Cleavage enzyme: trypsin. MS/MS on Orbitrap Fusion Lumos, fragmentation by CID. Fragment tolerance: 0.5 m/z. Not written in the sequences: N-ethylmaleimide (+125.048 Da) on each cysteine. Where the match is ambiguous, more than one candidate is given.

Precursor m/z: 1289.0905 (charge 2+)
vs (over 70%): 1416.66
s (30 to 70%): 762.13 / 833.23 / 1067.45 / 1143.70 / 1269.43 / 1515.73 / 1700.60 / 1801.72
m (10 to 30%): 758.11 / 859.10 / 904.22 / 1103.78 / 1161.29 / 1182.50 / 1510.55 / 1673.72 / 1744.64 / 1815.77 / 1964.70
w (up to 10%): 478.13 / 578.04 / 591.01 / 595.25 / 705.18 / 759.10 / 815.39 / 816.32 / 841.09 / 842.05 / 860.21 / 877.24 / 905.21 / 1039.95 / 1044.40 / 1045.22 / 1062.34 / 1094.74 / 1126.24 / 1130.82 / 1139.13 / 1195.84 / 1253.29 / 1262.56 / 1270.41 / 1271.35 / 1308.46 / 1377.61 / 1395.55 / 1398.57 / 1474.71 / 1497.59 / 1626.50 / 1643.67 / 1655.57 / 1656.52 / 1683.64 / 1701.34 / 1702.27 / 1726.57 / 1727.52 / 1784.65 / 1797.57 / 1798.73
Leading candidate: EGLAQNYTGQVFSDYAAGNLDTDK
Est. probability: 99%
Not ruled out: none
Chemical formula: C111H165N29O42 | Cleavages seen: 18 of 23 | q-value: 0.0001 | Observed mass: 2576.166 Da
Annotated peaks: y_13 = 1416.66 | y_16 = 1700.60 | y_17 = 1801.72 | y_7 = 762.13 | y_8 = 833.23 | y_10 = 1067.45 | y_12 = 1269.43 | y_14 = 1515.73 | y_9 = 904.22 | y_11 = 1182.50 | y_18 = 1964.70 | b_7-H2O or y_14^2 = 758.11 | b_11 = 1161.29 | b_17 = 1815.77 | b_16 = 1744.64 | y_20^2 = 1103.78 | b_14 = 1510.55 | b_8-H2O = 859.10 | b_15 = 1673.72 | y_15 = 1643.67 | b_10 = 1062.34 | y_5 = 591.01 | y_6 = 705.18 | b_12 = 1308.46 | y_4 = 478.13 | y_22^2 = 1195.84 | b_15-H2O = 1655.57 | b_16-H2O = 1726.57 | b_6-H2O = 595.25 | b_8 = 877.24 | y_15-NH3 = 1626.50 | y_9 iso1 = 905.21 | y_12 iso1 = 1270.41 | b_17-H2O = 1797.57 | y_19^2 = 1039.95 | y_13-H2O = 1398.57 | y_17-NH3 = 1784.65 | b_13 = 1395.55 | b_10-H2O = 1044.40 | y_16-NH3 = 1683.64 | y_8-NH3 = 816.32 | y_14-H2O = 1497.59 | y_8-H2O = 815.39 | b_13-H2O = 1377.61